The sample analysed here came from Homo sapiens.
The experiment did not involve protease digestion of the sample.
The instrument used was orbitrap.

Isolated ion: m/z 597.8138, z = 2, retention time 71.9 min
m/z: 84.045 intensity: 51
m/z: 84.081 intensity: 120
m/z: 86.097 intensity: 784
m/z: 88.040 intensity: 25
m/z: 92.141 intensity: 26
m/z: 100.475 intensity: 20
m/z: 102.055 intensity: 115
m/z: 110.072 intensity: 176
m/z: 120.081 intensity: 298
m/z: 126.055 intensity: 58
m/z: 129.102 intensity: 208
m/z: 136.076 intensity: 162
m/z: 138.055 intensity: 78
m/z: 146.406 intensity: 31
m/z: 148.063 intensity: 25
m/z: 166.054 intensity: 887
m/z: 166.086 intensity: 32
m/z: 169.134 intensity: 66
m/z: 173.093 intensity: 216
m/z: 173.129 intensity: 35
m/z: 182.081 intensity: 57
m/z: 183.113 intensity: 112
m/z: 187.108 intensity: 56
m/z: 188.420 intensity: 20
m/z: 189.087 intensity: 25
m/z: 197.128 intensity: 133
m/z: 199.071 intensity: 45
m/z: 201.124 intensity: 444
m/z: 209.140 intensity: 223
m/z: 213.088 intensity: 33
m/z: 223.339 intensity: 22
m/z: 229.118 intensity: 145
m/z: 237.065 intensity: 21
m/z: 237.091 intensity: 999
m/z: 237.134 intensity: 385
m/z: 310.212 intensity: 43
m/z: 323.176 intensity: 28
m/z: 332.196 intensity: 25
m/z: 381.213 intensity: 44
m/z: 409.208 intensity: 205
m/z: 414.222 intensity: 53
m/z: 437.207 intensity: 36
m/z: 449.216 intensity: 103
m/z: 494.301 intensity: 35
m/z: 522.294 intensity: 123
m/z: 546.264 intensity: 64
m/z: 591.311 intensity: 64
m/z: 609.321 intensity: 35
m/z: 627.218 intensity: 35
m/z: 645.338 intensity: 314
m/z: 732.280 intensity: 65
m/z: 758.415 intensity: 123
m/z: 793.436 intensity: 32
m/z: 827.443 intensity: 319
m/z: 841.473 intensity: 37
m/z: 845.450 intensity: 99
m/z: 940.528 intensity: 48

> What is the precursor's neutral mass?
Result 1193.613 Da; calc: (m/z − 1.00728) × 2.

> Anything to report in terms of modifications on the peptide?
Yes, it is modified: oxidation on M11.

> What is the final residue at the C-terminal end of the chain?
M (methionine).

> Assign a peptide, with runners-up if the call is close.
HVPDPVISIAM(+15.99) (0.99)

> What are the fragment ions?
y2 = 237.09, y1 = 166.05, imm L/I = 86.10, internal IS = 201.12, b2 = 237.13, b8-H2O = 827.44, b6 = 645.34, a2 = 209.14, y2-CH4SO = 173.09, internal VPDP = 409.21, imm H = 110.07, internal VP = 197.13, b7 = 758.42, internal PDPVI = 522.29, y1-CH4SO = 102.06, internal IS-H2O = 183.11, b4 = 449.22, b8 = 845.45, internal VP-CO = 169.13, b5 = 546.26, b8-H2O 2+ = 414.22, b9-H2O = 940.53, internal PVI = 310.21, y4 = 437.21, internal IS-CO = 173.13, internal PDPVIS = 609.32, internal PD = 213.09, b6 2+ = 323.18, imm D = 88.04

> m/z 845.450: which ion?
The annotation at m/z 845.450 is b8, which stands for the first 8 residues (HVPDPVIS), charge 1+.

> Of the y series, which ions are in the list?
y1, y2 and y4.

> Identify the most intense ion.
Peak m/z 237.091 -> y2: the last 2 residues (AM), charge 1+.